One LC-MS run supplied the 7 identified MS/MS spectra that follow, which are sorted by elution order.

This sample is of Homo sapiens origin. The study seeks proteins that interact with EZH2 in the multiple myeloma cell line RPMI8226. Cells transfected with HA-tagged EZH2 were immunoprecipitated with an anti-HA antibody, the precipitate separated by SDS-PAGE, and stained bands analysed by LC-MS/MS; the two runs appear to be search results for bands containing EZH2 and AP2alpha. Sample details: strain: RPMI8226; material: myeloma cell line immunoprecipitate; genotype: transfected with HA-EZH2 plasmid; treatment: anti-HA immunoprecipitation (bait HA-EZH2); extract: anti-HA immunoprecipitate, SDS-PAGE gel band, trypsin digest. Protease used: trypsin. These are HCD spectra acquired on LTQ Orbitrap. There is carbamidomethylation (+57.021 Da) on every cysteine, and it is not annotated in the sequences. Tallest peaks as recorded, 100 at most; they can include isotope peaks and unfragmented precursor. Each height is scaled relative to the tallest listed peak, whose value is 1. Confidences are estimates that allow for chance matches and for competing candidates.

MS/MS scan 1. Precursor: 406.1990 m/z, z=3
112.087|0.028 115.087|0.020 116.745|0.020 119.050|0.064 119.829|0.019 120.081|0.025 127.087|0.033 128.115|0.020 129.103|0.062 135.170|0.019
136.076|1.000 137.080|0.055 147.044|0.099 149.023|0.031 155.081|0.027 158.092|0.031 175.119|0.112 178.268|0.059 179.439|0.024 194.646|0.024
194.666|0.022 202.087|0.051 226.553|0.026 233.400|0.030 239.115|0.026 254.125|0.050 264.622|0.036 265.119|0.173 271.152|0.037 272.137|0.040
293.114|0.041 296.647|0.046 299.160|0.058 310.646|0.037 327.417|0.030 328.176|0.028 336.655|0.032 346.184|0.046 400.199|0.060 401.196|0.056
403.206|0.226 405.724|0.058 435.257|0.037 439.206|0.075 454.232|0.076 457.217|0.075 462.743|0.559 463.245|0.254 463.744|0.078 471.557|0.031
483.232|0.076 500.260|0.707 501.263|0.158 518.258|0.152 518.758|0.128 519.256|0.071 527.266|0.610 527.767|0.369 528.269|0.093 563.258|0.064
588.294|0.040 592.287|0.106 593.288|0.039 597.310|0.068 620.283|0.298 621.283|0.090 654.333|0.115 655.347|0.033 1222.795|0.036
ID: YENRGPPGGNR
Estimated probability: 99%
Matched intensity: 84%
Species: Homo sapiens
Fragment ions: 112.087 -> immonium R-NH3 | 127.087 -> int GP-CO | 136.076 -> immonium Y | 137.080 -> immonium Y isotope | 155.081 -> int GP | 158.092 -> y1-NH3+ | 175.119 -> y1+ | 265.119 -> a2+ | 271.152 -> y2-H2O+ | 272.137 -> y2-NH3+ | 293.114 -> b2+ | 299.160 -> y6++ | 310.646 -> b5++ | 328.176 -> y3-H2O+ | 346.184 -> y3+ | 400.199 -> precursor-H2O+++ | 403.206 -> y4+ | 454.232 -> y9-NH3++ | 457.217 -> int ENRG | 462.743 -> y9++ | 463.245 -> y9++ isotope | 463.744 -> y9++ 2nd isotope | 483.232 -> y5-NH3+ | 500.260 -> y5+ | 501.263 -> y5+ isotope | 518.258 -> y10-H2O++ | 518.758 -> y10-H2O++ isotope | 519.256 -> y10-H2O++ 2nd isotope | 527.266 -> y10++ | 527.767 -> y10++ isotope | 528.269 -> y10++ 2nd isotope | 563.258 -> b4+ | 592.287 -> a5+ | 593.288 -> a5+ isotope | 597.310 -> y6+ | 620.283 -> b5+ | 621.283 -> b5+ isotope | 654.333 -> y7+

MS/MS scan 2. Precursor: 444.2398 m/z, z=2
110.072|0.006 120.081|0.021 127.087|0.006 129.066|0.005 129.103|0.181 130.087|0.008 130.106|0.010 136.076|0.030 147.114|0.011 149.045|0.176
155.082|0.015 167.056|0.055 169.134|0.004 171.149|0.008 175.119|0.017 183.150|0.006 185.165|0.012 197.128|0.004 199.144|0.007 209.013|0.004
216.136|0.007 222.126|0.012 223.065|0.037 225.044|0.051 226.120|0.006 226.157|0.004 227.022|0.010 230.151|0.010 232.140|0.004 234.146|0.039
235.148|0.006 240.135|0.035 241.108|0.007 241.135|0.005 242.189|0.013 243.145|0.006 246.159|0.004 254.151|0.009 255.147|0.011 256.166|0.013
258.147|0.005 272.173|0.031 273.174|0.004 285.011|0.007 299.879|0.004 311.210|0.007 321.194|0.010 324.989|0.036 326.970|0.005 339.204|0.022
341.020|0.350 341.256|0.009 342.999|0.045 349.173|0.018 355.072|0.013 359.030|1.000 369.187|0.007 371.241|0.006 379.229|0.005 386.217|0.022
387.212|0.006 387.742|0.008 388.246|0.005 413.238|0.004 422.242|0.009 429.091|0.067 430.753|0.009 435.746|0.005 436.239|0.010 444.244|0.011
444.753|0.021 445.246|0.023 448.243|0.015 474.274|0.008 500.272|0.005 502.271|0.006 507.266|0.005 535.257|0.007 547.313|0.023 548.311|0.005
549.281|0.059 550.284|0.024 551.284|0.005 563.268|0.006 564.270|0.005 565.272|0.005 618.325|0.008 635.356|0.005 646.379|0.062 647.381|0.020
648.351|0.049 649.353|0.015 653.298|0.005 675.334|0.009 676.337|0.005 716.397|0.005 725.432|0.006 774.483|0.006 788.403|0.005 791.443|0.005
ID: [-17.0265]-QKVYNPR
Estimated probability: 90%
Matched intensity: 13%
Species: Homo sapiens
Fragment ions: 136.076 -> immonium Y | 175.119 -> y1+ | 222.126 -> b2-H2O+ | 240.135 -> b2+ | 255.147 -> y2-NH3+ | 272.173 -> y2+ | 273.174 -> y2+ isotope | 311.210 -> a3+ | 321.194 -> b3-H2O+ | 339.204 -> b3+ | 369.187 -> y3-NH3+ | 386.217 -> y3+ | 444.244 -> precursor++ | 474.274 -> a4+ | 502.271 -> b4+ | 549.281 -> y4+ | 550.284 -> y4+ isotope | 551.284 -> y4+ 2nd isotope | 648.351 -> y5+ | 649.353 -> y5+ isotope

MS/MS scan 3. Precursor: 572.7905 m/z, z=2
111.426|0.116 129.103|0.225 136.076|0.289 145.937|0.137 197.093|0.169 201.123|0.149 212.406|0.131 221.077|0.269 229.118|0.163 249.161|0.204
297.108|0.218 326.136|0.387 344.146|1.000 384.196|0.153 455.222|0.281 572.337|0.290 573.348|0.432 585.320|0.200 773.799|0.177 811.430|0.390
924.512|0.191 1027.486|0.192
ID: VEKLDPELDS
Estimated probability: 90%
Matched intensity: 27%
Species: Homo sapiens
Fragment ions: 201.123 -> a2+ | 221.077 -> y2+ | 229.118 -> b2+ | 585.320 -> b5+ | 811.430 -> b7+ | 924.512 -> b8+ | 1027.486 -> y9-H2O+

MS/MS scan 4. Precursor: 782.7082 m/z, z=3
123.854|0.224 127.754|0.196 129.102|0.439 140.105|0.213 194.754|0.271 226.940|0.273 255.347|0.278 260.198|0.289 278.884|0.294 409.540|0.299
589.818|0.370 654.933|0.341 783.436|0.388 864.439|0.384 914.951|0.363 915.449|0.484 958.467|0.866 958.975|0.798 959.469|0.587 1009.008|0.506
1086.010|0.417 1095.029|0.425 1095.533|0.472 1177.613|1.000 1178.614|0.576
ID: GTGNTSTDGSYKPSFLTDQELK
Estimated probability: 90%
Matched intensity: 62%
Species: Homo sapiens
Fragment ions: 129.102 -> y1-H2O+ | 260.198 -> y2+ | 864.439 -> y15++ | 914.951 -> y16++ | 915.449 -> y16++ isotope | 958.467 -> y17++ | 958.975 -> y17++ isotope | 959.469 -> y17++ 2nd isotope | 1009.008 -> y18++ | 1086.010 -> y20-NH3++ | 1177.613 -> y10+ | 1178.614 -> y10+ isotope

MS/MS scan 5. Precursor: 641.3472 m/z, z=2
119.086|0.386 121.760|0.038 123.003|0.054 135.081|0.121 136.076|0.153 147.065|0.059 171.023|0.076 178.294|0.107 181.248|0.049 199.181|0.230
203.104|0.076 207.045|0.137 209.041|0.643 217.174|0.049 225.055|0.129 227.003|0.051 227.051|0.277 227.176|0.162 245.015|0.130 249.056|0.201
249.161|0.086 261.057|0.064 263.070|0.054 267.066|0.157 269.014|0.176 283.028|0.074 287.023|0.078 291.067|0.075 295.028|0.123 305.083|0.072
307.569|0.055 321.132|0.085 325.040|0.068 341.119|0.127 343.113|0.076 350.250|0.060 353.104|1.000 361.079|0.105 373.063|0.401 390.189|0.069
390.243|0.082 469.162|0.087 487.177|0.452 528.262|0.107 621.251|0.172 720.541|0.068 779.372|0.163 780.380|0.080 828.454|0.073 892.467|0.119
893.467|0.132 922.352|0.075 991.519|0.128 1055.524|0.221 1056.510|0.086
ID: LIYLMGDSTIR
Estimated probability: 90%
Matched intensity: 19%
Species: Homo sapiens
Fragment ions: 136.076 -> immonium Y | 199.181 -> a2+ | 227.176 -> b2+ | 390.189 -> y7++ | 390.243 -> b3+ | 528.262 -> y9++ | 779.372 -> y7+ | 780.380 -> y7+ isotope | 892.467 -> y8+ | 893.467 -> y8+ isotope | 1055.524 -> y9+

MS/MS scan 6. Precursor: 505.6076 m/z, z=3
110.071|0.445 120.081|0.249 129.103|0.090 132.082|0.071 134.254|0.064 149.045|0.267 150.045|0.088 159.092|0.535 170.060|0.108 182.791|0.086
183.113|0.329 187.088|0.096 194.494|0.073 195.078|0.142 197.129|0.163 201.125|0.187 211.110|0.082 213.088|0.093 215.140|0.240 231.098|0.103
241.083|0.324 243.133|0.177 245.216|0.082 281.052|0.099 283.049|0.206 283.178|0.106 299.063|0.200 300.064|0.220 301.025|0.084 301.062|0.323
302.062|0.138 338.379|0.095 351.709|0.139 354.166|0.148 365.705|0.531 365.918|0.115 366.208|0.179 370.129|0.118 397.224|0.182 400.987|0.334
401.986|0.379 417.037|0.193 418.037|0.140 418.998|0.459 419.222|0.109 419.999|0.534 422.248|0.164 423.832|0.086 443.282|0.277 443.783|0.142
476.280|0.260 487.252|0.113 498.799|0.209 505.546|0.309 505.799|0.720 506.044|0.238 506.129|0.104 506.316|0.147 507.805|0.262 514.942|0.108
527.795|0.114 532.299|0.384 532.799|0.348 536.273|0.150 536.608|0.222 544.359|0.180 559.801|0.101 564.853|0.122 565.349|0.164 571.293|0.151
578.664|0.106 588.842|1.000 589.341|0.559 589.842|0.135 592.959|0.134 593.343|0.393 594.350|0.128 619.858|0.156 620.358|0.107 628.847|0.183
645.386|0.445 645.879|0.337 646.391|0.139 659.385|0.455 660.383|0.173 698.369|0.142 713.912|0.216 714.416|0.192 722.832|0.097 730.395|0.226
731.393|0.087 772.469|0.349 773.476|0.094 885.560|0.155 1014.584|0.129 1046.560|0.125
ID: EEELELIDQLRK
Estimated probability: 90%
Matched intensity: 16%
Species: Homo sapiens
Fragment ions: 129.103 -> y1-H2O+ | 231.098 -> a2+ | 241.083 -> b2-H2O+ | 370.129 -> b3-H2O+ | 443.282 -> y7++ | 443.783 -> y7++ isotope | 498.799 -> y8-H2O++ | 507.805 -> y8++ | 544.359 -> y4+ | 619.858 -> y10-H2O++ | 620.358 -> y10-H2O++ isotope | 659.385 -> y5+ | 660.383 -> y5+ isotope | 772.469 -> y6+ | 773.476 -> y6+ isotope | 885.560 -> y7+ | 1014.584 -> y8+

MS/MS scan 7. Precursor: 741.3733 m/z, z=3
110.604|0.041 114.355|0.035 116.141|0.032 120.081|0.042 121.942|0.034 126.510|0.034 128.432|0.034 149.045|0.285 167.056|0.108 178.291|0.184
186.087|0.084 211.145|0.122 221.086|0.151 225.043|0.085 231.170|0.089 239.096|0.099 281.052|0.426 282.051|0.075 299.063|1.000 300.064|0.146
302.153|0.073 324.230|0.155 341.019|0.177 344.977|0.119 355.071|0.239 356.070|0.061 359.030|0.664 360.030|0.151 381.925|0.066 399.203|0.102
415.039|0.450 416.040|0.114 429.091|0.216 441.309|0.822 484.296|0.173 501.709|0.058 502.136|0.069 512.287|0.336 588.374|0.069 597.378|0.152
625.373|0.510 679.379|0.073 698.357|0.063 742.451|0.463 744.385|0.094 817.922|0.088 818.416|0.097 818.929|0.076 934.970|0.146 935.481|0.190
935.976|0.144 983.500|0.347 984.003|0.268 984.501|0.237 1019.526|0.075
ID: ANAPSFFMADELRQELINR
Estimated probability: 90%
Matched intensity: 14%
Species: Homo sapiens
Fragment ions: 120.081 -> immonium F | 186.087 -> b2+ | 744.385 -> y12++ | 817.922 -> y13++ | 818.416 -> y13++ isotope | 934.970 -> y15++ | 983.500 -> y16++ | 984.003 -> y16++ isotope | 984.501 -> y16++ 2nd isotope